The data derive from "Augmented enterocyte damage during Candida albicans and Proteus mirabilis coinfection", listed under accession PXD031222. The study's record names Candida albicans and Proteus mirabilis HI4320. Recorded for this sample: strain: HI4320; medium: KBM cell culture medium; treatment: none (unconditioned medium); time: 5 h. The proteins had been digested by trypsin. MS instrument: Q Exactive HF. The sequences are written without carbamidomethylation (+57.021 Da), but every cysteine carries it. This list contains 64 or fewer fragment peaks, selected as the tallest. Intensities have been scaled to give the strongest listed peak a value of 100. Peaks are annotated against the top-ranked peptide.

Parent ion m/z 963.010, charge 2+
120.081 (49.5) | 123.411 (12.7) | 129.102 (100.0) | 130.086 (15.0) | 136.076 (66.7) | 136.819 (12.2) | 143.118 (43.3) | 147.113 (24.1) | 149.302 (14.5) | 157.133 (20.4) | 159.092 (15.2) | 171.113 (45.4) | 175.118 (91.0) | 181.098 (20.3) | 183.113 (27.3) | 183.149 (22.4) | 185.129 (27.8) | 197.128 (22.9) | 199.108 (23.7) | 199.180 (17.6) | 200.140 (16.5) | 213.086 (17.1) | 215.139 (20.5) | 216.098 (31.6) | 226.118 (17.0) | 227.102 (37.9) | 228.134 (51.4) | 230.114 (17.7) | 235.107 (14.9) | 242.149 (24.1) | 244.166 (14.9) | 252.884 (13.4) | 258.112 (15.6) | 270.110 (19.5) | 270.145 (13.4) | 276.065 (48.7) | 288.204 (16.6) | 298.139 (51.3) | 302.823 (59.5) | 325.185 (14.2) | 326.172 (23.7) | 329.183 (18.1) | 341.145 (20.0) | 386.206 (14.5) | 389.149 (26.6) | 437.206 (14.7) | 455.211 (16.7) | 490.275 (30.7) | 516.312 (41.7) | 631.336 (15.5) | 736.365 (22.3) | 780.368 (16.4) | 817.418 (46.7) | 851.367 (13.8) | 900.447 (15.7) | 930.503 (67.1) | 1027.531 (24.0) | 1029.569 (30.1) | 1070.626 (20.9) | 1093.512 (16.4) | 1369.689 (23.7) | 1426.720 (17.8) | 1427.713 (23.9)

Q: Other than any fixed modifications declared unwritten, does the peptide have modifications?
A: No modifications to list.

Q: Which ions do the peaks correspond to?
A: 143.12 a2, 159.09 imm(W), 171.11 b2, 175.12 y1, 270.11 int GPD, 288.20 y2, 329.18 int INT, 341.15 int PDQ, 516.31 y4, 631.34 y5, 817.42 y6, 930.50 y7, 1029.57 y8, 1369.69 y11, 1426.72 y12, 1427.71 y12 13C

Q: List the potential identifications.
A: VAINTGPDQVIWDEVIR
Confidence: firm

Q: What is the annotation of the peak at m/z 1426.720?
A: The ion at m/z 1426.720 is y12, corresponding to the last 12 residues (GPDQVIWDEVIR), charge 1+.

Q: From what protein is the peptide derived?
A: Lipoprotein (metQ, B4ETX7, Proteus mirabilis), residues 30 to 46.

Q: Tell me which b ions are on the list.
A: b2.

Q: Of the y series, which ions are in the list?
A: y1, y2, y4, y5, y6, y7, y8, y11 and y12.